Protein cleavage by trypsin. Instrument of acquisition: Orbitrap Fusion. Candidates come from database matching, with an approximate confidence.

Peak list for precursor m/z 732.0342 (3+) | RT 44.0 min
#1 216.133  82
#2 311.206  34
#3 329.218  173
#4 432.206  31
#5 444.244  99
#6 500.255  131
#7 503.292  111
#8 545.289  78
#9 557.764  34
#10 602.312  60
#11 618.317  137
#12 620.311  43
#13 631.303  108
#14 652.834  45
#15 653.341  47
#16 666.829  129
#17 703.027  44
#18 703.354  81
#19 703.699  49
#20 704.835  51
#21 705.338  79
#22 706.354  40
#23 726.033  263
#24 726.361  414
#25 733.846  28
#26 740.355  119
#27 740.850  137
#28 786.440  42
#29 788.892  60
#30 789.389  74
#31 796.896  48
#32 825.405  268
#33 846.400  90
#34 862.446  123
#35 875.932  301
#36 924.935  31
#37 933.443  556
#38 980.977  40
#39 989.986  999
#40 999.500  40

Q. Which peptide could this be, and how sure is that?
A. SKIDTGIAFFDHMLDQISR [very high]

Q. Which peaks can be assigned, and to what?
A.
- 503.292: y4
- 618.317: y5
- 862.446: y7
- 999.500: y8
- 500.255: y8²⁺
- 557.764: y9²⁺
- 631.303: y10²⁺
- 704.835: y11²⁺
- 740.355: y12²⁺
- 796.896: y13²⁺
- 825.405: y14²⁺
- 875.932: y15²⁺
- 933.443: y16²⁺
- 989.986: y17²⁺
- 703.027: y18³⁺
- 216.133: b2
- 329.218: b3
- 444.244: b4
- 545.289: b5
- 602.312: b6
- 786.440: b8
- 666.829: b12²⁺
- 788.892: b14²⁺
- 846.400: b15²⁺
- 924.935: y16-NH3²⁺
- 980.977: y17-H2O²⁺
- 311.206: b3-H2O
- 726.033: precursor-H2O³⁺
- 726.361: precursor-NH3³⁺
- 705.338: y11²⁺ iso1
- 740.850: y12²⁺ iso1
- 789.389: b14²⁺ iso1